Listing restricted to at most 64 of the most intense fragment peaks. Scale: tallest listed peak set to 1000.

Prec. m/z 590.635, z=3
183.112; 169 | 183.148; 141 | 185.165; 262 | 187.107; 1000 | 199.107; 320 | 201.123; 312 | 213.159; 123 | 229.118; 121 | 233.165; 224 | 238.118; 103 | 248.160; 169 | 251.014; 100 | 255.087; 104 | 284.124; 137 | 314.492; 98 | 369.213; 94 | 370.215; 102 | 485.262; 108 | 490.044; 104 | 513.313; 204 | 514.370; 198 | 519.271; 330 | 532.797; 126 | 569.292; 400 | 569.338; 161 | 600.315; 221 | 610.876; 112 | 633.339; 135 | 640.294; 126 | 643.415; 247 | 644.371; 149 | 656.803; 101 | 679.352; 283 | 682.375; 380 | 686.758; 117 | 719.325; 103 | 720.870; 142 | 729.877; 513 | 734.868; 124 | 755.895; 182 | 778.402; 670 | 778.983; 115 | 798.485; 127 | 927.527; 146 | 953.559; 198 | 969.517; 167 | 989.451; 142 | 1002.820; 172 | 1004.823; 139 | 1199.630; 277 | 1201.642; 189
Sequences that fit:
  DVPTGTPEGLVISSFTK with a sodium ion in place of a proton (+21.982 Da); the site is not settled: probable, 90%
From protein: Porphobilinogen deaminase (hemC, Q8KCJ4); Protein's organism: Chlorobaculum tepidum; Measured neutral mass: 1768.883 Da
Identified fragments: 248.16 (y2) | 569.29 (y5) | 682.38 (y6) | 1199.63 (y11) | 600.32 (y11^2) | 679.35 (y13^2) | 729.88 (y14^2) | 778.40 (y15^2) | 519.27 (y15^3) | 989.45 (b10) | 720.87 (y14-H2O^2) | 187.11 (a2) | 183.11 (int(IS-H2O)) | 185.17 (int(LV-CO)) | 199.11 (int(PT)) | 201.12 (int(IS)) | 213.16 (int(LV))

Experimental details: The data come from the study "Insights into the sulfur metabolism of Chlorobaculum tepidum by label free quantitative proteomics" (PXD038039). Species: Chlorobaculum tepidum TLS. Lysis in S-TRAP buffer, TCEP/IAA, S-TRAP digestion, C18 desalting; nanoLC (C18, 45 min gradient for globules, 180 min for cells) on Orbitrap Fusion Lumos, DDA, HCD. Conditions of this sample: material: whole cell lysate; time: 40 hours post incubation. The protein sample was treated with trypsin for digestion. Which fragmentation method? HCD.